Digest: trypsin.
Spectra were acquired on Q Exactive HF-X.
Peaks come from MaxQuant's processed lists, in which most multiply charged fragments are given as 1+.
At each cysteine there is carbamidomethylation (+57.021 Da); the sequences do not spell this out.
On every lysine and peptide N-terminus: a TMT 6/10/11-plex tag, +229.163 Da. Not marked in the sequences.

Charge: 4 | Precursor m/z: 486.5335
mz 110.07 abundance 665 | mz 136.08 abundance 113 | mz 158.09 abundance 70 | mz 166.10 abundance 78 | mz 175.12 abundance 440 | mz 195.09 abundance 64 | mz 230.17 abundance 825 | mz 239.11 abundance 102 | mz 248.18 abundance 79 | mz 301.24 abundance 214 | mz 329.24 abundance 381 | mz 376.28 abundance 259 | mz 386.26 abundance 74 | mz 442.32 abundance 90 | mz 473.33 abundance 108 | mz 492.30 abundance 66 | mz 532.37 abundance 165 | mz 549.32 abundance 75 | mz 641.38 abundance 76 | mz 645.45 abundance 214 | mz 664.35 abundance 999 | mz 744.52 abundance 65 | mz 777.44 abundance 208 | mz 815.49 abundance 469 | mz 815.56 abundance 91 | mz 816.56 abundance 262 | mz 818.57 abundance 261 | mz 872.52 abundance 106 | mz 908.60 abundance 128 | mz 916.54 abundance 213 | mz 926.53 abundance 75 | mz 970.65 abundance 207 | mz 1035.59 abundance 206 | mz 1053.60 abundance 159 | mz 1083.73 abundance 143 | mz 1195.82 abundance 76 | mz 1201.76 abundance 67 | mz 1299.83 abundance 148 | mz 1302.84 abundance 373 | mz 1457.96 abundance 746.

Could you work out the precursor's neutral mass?
By the relation M = (m/z − 1.00728) × 4, M is 1942.105 Da.

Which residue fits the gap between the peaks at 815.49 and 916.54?
The peaks are 101.05 apart, matching threonine (T) with residue mass 101.05.

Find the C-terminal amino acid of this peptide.
It is arginine (R).

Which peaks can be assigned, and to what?
| m/z | ion |
|---|---|
| 175.12 | y1 +R |
| 815.49 | y5 |
| 916.54 | y6 +T |
| 1053.60 | y7 +H |
| 329.24 | b1 +V |
| 492.30 | b2 +Y |
| 549.32 | b3 +G |
| 664.35 | b4 +D |
| 777.44 | b5 +I |
| 158.09 | y1-NH3 |
| 1035.59 | y7-H2O |
| 872.52 | b6-H2O |
| 301.24 | a1 |
| 239.11 | HT internal |
| 641.38 | PAKD internal |
| 110.07 | immonium H |
| 136.08 | immonium Y |
| 230.17 | whole tag |

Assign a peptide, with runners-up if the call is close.
#1 VYGDIIHTPAKDR (confidence 99%)

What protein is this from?
Succinate-semialdehyde dehydrogenase, mitochondrial (ALDH5A1, P51649), residues 174 to 186.

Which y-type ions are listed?
y1, y5, y6 and y7.